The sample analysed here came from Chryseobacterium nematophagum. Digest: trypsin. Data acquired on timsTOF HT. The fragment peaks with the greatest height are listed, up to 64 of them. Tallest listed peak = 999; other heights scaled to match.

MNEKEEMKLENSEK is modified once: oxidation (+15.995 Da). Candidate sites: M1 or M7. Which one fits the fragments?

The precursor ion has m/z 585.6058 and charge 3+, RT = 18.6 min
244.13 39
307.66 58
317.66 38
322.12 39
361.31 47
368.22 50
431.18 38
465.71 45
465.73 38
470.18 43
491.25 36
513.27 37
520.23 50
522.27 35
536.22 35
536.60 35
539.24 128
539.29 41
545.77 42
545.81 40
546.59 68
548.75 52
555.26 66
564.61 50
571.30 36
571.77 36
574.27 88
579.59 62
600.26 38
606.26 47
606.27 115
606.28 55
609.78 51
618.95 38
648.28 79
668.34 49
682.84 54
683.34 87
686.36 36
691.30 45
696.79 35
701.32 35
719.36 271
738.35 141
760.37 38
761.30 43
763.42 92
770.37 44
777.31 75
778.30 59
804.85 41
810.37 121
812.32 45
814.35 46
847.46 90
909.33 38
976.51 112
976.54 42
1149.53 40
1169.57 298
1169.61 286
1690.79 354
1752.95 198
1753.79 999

Assigned site M1: M[+15.9949]NEKEEMKLENSEK. Putting the modification on M1 matches b5+ at 648.28, y11++ at 682.84 and b6+ at 777.31; putting it on M7 does not.

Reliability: secure, 99%
Peaks accounted for: 545.77 y9-NH3++, 579.59 precursor-H2O+++, 606.27 y5+, 609.78 y10-H2O++, 648.28 b5+, 682.84 y11++, 683.34 y11++ iso1, 719.36 y6+, 738.35 y12-H2O++, 777.31 b6+, 804.85 b13++, 847.46 y7+, 1149.53 b9+